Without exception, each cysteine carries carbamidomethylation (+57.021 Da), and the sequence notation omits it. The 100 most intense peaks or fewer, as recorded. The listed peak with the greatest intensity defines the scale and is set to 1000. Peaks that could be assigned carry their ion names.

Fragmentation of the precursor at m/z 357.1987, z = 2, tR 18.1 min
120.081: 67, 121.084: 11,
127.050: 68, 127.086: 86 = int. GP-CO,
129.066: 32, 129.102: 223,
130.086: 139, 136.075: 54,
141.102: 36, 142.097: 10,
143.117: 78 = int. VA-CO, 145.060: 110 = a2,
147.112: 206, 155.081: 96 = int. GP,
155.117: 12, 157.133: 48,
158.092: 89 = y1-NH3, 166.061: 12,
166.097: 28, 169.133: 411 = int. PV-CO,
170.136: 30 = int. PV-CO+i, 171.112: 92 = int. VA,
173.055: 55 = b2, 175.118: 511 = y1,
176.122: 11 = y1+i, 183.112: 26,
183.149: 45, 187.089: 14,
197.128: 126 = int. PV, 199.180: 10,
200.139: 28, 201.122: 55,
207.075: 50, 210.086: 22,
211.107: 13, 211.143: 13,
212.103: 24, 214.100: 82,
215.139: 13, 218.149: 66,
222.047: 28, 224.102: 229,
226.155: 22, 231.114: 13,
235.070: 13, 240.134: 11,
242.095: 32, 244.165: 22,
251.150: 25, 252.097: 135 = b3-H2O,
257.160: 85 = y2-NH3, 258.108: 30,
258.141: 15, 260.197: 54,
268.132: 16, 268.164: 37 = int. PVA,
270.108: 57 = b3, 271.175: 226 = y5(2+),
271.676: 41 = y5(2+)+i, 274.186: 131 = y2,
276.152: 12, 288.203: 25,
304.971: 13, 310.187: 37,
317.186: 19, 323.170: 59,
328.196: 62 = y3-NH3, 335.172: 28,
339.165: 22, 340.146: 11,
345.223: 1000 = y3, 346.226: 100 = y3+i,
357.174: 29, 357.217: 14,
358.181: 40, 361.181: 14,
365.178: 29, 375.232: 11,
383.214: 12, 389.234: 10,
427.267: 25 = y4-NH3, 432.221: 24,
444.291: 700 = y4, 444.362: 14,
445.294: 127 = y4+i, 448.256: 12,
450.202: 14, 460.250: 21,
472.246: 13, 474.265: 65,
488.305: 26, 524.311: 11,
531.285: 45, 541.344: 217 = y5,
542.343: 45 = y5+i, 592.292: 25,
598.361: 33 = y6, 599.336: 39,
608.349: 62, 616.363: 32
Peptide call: DGPVAVR
Confidence: 99%
Mods: none | Molecular formula: C30H52N10O10 | Share of listed intensity explained: 64% | Bonds covered: 6 of 6 | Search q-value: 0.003 | Source protein: MKIAA0225 protein (Nup205, Q6ZQG1) | Location: 1107-1113 | Taxon: Mus musculus | Order not shown by the fragments: none

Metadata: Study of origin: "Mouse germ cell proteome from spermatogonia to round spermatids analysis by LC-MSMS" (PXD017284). The sample derives from Mus musculus. Recorded for this sample: material: male germ cells; fraction: fraction 1. Digestion enzyme: trypsin. Mass spectrometer Q Exactive HF, fragmentation HCD.